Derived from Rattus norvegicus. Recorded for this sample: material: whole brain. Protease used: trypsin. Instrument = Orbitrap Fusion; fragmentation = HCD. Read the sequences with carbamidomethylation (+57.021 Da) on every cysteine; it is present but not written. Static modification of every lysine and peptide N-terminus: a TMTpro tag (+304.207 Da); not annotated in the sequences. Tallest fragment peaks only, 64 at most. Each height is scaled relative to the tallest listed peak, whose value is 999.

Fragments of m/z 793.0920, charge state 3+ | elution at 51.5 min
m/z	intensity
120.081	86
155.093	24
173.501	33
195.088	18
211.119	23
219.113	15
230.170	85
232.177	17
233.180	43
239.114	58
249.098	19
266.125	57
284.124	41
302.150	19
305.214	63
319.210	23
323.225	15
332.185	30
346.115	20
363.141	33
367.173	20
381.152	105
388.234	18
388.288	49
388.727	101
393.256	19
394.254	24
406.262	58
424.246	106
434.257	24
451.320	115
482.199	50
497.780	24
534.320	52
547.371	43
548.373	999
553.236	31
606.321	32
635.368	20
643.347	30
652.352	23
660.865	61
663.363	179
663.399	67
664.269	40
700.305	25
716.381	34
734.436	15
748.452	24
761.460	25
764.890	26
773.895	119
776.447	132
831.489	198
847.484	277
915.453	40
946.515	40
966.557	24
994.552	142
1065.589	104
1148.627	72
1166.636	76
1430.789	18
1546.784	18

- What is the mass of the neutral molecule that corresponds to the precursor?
  The calculation (m/z − 1.00728) × 3 returns 2376.254 Da.

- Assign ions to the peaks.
  - y1, 451.320
- y2, 548.373
- y3, 663.399
- y4, 734.436
- y5, 831.489
- y6, 946.515
- y8++, 606.321
- b1, 406.262
- b2, 534.320
- b3, 663.363
- b4, 776.447
- b5, 847.484
- b6, 994.552
- b7, 1065.589
- b8, 1166.636
- b9++, 652.352
- b10++, 716.381
- b11, 1546.784
- b11++, 773.895
- b14++, 915.453
- b8-H2O, 1148.627
- b9-H2O++, 643.347
- b11-H2O++, 764.890
- a3, 635.368
- a4, 748.452
- a6, 966.557
- TH-CO internal, 211.119
- AF internal, 219.113
- TH internal, 239.114
- HQ internal, 266.125
- DPA internal, 284.124
- THQ internal, 367.173
- HQD internal, 381.152
- THQD internal, 482.199
- immonium F, 120.081
- tag ion, 305.214

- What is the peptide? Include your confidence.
  TQELAFATHQDPADPK
ID confidence: firm

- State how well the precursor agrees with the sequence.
  The calculated value is m/z 793.0930, and the resulting error is -1.2 ppm.

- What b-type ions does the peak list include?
  b1, b2, b3, b4, b5, b6, b7, b8, b9, b10, b11 and b14.